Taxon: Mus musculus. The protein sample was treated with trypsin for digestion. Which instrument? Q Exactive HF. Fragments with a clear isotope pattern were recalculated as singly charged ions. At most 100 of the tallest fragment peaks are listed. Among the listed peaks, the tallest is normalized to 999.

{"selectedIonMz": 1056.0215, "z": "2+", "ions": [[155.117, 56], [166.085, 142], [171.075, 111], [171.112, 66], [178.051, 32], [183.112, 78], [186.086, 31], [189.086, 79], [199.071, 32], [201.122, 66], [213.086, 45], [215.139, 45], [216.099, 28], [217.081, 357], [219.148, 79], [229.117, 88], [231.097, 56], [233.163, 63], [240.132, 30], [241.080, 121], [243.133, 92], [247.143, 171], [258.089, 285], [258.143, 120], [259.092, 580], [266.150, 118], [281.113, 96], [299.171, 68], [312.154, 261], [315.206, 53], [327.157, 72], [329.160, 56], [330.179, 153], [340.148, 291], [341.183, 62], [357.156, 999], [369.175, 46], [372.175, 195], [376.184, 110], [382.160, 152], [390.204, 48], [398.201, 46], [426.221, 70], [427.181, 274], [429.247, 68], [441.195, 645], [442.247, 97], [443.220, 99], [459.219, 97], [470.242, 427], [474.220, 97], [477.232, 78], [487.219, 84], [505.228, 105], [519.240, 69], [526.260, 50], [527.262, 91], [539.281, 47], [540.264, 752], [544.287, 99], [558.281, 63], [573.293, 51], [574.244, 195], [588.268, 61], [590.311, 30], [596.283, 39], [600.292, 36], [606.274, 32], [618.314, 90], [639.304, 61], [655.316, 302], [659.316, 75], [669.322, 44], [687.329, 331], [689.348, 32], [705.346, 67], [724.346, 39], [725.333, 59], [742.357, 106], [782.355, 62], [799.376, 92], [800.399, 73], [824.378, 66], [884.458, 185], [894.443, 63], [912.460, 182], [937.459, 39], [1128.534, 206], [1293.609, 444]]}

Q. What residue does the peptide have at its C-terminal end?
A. Phenylalanine (F)

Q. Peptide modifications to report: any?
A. Yes, specifically carbamidomethylation on C9.

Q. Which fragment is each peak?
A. 166.09 -> y1+ +F | 281.11 -> y2+ +D | 382.16 -> y3+ +T | 639.30 -> y6+ +SGI | 824.38 -> y8+ +GQ | 937.46 -> y9+ +L | 1293.61 -> y12+ +PC(+57.02)V | 259.09 -> b2+ +EE | 505.23 -> b4+ +VF | 618.31 -> b5+ +L | 705.35 -> b6+ +S | 477.23 -> y4-H2O+ | 241.08 -> b2-H2O+ | 340.15 -> b3-H2O+ | 487.22 -> b4-H2O+ | 687.33 -> b6-H2O+ | 231.10 -> a2+ | 240.13 -> SGI-H2O internal | 258.14 -> SGI internal | 299.17 -> LGQ internal | 357.16 -> PC(+57.02)V internal | 376.18 -> EVF internal | 470.24 -> IPC(+57.02)V internal | 527.26 -> PC(+57.02)VLG internal

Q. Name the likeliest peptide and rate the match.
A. EEVFLSIPC(+57.02)VLGQSGITDF
Conf.: 99%